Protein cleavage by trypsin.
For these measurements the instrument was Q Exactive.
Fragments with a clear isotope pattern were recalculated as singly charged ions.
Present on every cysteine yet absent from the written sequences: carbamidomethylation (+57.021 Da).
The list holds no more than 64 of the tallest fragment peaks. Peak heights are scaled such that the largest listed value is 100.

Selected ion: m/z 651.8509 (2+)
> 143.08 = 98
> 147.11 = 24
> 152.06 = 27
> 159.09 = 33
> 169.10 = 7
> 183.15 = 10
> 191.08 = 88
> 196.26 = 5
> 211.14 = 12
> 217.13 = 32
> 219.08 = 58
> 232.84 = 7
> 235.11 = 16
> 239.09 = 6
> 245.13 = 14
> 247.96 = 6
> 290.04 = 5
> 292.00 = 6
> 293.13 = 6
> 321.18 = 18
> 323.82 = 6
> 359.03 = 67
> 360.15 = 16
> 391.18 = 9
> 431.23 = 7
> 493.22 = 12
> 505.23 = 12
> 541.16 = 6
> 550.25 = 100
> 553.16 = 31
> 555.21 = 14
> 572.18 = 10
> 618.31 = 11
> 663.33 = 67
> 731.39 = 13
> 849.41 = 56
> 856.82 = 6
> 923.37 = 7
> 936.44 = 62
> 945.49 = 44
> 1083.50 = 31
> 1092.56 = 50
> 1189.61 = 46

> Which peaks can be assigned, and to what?
mz,ion
147.11,y1 +K
391.18,y3 +DE
505.23,y4 +N
618.31,y5 +L
731.39,y6 +I
945.49,y8 +DV
1092.56,y9 +F
1189.61,y10 +P
211.14,b2 +LP
183.15,a2

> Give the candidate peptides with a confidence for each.
LPFDVILNDEK, probability 99%

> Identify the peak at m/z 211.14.
At m/z 211.14: b2, corresponding to the first 2 residues (LP), charge 1+.

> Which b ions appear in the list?
b2.

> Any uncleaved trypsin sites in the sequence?
Zero.